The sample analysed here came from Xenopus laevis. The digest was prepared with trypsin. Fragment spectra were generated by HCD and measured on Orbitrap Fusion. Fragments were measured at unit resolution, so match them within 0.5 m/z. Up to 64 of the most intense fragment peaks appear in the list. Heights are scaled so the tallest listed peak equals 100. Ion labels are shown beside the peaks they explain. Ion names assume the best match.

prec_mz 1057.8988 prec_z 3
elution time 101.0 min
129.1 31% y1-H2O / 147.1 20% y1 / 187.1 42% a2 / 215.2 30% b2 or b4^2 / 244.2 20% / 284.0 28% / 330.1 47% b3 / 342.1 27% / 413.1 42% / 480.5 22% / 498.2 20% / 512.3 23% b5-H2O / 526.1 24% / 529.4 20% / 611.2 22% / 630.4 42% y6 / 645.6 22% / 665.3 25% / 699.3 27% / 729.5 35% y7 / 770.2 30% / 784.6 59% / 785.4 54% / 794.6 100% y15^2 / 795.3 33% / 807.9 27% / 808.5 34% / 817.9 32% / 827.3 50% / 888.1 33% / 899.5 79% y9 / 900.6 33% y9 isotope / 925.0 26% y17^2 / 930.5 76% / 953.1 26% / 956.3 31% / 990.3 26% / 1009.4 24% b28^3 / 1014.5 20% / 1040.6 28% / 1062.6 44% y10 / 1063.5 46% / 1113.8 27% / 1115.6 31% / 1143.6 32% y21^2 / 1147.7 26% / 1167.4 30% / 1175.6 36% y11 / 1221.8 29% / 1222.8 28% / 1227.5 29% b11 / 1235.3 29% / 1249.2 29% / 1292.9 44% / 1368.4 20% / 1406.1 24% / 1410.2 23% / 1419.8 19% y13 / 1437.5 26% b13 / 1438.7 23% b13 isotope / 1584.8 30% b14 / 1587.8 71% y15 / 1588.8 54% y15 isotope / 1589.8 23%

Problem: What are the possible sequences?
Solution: TLDVTVEKPEDPLFPADELYGIVGANLKK (very high)